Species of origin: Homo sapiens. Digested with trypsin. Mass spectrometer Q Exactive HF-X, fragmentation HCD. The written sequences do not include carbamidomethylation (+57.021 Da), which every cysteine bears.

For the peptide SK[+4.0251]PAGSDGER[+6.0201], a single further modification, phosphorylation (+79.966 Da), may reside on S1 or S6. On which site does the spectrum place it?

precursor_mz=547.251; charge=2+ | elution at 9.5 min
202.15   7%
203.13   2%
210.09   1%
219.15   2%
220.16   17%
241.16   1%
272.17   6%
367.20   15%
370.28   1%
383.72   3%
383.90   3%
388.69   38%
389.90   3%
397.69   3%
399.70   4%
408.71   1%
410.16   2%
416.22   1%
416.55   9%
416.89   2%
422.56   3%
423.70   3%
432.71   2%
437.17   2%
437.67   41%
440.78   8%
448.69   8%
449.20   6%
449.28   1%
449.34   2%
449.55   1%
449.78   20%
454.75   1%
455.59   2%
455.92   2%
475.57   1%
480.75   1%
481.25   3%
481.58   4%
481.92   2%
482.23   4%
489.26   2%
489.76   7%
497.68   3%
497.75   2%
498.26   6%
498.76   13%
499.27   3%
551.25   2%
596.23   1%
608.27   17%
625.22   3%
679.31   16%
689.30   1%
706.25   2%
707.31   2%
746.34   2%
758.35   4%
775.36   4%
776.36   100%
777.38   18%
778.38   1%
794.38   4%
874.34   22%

Assigned site S6: SK[+4.0251]PAGS[+79.9663]DGER[+6.0201]. The fragment evidence, b2 at 220.16, y8^2 at 437.67 and y8 at 874.34, agrees with S6 but not with S1.

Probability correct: 99%
Peak labels: 776.36 (y8-H3PO4), 437.67 (y8^2), 388.69 (y8-H3PO4^2), 874.34 (y8), 220.16 (b2), 608.27 (y6-H3PO4), 679.31 (y7-H3PO4), 367.20 (y3), 202.15 (b2-H2O), 498.26 (precursor-H3PO4^2), 482.23 (y4), 706.25 (y6), 551.25 (y5-H3PO4), 203.13 (b2-NH3), 454.75 (y9-H3PO4^2)